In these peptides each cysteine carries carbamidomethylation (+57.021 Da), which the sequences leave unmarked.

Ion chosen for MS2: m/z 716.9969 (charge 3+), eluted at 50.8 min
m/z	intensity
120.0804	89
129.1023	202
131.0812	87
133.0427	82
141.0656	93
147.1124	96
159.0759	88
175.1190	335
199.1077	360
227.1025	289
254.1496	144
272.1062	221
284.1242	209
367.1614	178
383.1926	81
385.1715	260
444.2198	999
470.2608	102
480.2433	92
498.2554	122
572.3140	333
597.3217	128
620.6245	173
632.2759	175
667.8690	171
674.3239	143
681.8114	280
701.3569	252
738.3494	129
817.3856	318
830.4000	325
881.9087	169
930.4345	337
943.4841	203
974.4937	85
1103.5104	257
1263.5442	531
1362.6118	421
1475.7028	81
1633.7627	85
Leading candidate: GTMPEGTIVCCLEEKPGDR
Reliability: 0.99
Mods: only the fixed ones
Calculated monoisotopic mass: 2147.9650 Da
Order not shown by the fragments: G1-T2, G6-T7, P16-D18
Ions assigned:
ion	m/z
a2	131.0812
imm(C(cam))	133.0427
b2-18	141.0656
b2	159.0759
y1	175.1190
internal PE-28	199.1077
internal PE	227.1025
b3-18	272.1062
internal PEG	284.1242
internal PEGT	385.1715
y4	444.2198
internal PEGTI	498.2554
y5	572.3140
internal PEGTIV	597.3217
y16^3+	620.6245
y10^2+	632.2759
y11^2+	681.8114
y6	701.3569
y12^2+	738.3494
y14^2+	817.3856
y7	830.4000
y15^2+	881.9087
y8	943.4841
y9	1103.5104
y10	1263.5442
y11	1362.6118
y12	1475.7028
y14	1633.7627

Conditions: The sample was obtained from Homo sapiens. Recorded for this sample: clinical group: histologically normal; time: adult; material: CD4+ T cells; extract: basic reversed-phase peptide fractionation; method: basic reversed-phase fractionation, LTQ Orbitrap Elite; fraction: 16. Fragmentation technique: HCD.